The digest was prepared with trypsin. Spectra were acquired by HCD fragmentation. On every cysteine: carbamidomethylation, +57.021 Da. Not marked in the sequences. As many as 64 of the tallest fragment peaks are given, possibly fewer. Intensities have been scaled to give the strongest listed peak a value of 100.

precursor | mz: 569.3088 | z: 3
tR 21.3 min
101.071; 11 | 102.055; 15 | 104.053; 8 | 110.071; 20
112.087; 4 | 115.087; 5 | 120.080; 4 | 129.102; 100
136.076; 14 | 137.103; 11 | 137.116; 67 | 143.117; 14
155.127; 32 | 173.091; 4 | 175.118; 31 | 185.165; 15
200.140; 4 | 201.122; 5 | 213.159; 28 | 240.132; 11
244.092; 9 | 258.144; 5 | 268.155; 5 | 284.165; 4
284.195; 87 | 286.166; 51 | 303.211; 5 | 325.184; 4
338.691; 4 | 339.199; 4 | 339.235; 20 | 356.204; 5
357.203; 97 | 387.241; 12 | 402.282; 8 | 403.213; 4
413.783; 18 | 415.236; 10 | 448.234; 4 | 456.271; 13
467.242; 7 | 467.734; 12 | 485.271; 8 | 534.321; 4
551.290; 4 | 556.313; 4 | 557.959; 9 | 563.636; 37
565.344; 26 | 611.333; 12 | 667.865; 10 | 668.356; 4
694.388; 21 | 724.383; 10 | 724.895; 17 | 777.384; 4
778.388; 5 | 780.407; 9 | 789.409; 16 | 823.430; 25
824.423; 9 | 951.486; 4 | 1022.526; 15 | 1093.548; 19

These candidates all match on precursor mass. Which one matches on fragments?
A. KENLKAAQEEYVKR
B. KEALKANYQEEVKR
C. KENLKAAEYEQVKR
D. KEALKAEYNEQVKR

A, i.e. KENLKAAQEEYVKR.

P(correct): 99%
Fragment matches:
imm(Q): 101.071
imm(E): 102.055
imm(R-NH3): 112.087
imm(Y): 136.076
y1: 175.118
b2-H2O: 240.132
b2: 258.144
y2: 303.211
y5-H2O++: 338.691
y3: 402.282
y6-H2O++: 403.213
y7-H2O++: 467.242
y7-NH3++: 467.734
b4: 485.271
prec-NH3+++: 563.636
y4: 565.344
y10++: 611.333
y11++: 667.865
y5: 694.388
y12++: 724.895
y13-H2O++: 780.407
y13++: 789.409
y6: 823.430
y7: 951.486
y8: 1022.526
y9: 1093.548